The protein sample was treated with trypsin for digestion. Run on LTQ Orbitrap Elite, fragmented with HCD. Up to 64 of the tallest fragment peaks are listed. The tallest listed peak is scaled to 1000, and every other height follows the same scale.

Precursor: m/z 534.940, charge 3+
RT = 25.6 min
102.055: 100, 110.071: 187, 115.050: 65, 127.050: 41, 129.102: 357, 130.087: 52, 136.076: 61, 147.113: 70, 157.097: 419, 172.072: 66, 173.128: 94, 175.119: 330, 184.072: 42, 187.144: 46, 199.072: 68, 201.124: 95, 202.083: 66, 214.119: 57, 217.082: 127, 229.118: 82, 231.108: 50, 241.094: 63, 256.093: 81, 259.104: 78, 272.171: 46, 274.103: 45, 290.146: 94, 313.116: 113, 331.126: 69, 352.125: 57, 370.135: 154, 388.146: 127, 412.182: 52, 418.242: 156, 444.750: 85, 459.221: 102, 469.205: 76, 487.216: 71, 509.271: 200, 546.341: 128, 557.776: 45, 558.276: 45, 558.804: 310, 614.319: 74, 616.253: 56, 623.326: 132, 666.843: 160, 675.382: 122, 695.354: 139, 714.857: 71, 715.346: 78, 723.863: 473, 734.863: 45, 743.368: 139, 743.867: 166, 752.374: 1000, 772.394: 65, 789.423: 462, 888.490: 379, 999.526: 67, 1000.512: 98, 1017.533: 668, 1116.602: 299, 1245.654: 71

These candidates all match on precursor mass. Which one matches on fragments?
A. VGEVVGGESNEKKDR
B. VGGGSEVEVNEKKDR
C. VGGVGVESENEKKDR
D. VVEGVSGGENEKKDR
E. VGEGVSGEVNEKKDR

Best fit: B

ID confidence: very high, 99%
Fragment assignments: 102.055 = immonium E, 115.050 = internal GG, 129.102 = a2, 157.097 = b2, 172.072 = internal GGG, 175.119 = y1, 184.072 = internal GGS-H2O, 199.072 = internal SE-H2O, 201.124 = internal EV-CO, 202.083 = internal GGS, 214.119 = b3, 217.082 = internal SE, 229.118 = internal EV, 256.093 = internal GSE-H2O, 259.104 = internal GGGS, 274.103 = internal GSE, 290.146 = y2, 331.126 = internal GGSE, 418.242 = y3, 444.750 = y7++, 459.221 = a6, 469.205 = b6-H2O, 487.216 = b6, 509.271 = y8++, 546.341 = y4, 558.804 = y9++, 614.319 = y10-H2O++, 623.326 = y10++, 666.843 = y11++, 675.382 = y5, 695.354 = y12++, 714.857 = b14++, 715.346 = y13-NH3++, 723.863 = y13++, 743.368 = y14-H2O++, 743.867 = y14-NH3++, 752.374 = y14++, 772.394 = y6-NH3, 789.423 = y6, 888.490 = y7, 999.526 = y8-H2O, 1000.512 = y8-NH3, 1017.533 = y8, 1116.602 = y9, 1245.654 = y10